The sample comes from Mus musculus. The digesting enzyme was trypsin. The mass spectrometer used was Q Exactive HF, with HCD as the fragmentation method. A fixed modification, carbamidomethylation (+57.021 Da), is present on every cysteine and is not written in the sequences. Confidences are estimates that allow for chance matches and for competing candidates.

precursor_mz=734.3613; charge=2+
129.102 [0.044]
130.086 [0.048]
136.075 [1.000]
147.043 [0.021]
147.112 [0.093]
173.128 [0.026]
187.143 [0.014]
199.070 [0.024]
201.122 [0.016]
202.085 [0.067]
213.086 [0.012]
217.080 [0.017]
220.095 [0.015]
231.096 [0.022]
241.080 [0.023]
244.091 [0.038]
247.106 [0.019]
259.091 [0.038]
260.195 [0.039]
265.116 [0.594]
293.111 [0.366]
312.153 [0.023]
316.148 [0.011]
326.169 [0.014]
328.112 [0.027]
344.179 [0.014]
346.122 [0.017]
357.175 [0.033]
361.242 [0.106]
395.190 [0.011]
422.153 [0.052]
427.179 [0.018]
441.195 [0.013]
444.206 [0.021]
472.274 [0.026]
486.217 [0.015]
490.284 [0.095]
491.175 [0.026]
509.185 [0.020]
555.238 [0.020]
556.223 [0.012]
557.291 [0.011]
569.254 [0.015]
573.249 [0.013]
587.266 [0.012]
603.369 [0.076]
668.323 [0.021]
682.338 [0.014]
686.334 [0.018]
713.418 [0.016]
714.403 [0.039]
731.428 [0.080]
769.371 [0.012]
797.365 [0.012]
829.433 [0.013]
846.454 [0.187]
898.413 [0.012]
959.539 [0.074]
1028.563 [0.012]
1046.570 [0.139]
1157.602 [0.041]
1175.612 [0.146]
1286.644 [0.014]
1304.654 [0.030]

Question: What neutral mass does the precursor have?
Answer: Evaluating 2 × (m/z − 1.00728) gives 1466.708 Da.

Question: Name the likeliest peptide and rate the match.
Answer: YEESLDQLETLK
Probability correct: 99%

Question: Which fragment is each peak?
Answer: Imm-Y 136.075; a2 265.116; b2 293.111; y7 846.454; y10 1175.612; y9 1046.570; y3 361.242; y4 490.284; y1 147.112; y6 731.428; y5 603.369; y8 959.539; b3 422.153; y1-NH3 130.086; y1-H2O 129.102; y10-H2O 1157.602; y2 260.195; y6-NH3 714.403; DQ internal 244.091; EE internal 259.091; LDQ internal 357.175; y11 1304.654; EES-H2O internal 328.112; SL-CO internal 173.128; y4-H2O 472.274; b4-H2O 491.175; ES-H2O internal 199.070; EE-H2O internal 241.080; ET internal 231.096; SLDQ internal 444.206; b4 509.185; ES internal 217.080; EES internal 346.122; SL internal 201.122; y6-H2O 713.418; DQLE internal 486.217; LET internal 344.179; LET-H2O internal 326.169; y11-H2O 1286.644; y7-NH3 829.433; ET-H2O internal 213.086; y9-H2O 1028.563; SLD internal 316.148